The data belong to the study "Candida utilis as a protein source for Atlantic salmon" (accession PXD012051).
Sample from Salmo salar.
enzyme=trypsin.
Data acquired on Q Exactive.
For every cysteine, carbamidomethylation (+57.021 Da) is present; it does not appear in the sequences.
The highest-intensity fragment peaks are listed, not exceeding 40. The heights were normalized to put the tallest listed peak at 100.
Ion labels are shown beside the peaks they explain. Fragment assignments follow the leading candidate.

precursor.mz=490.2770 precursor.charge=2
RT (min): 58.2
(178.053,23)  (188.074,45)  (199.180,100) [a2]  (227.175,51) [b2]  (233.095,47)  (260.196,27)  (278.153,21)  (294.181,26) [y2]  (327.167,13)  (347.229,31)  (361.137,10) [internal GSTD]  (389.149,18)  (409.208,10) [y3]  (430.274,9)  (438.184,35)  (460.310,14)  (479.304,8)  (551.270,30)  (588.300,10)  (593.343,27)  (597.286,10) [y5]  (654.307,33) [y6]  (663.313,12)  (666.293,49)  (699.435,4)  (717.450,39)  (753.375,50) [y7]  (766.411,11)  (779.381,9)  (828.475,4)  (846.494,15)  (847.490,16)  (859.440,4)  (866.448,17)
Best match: ILVGSTDKF [99%]
Elemental formula: C45H74N10O14; Matched intensity: 35%; Bonds covered: 5 of 8; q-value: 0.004; Precursor neutral mass: 978.539 Da; Cleavage: one end was not made by the enzyme; Order taken from the database: S5-T6, K8-F9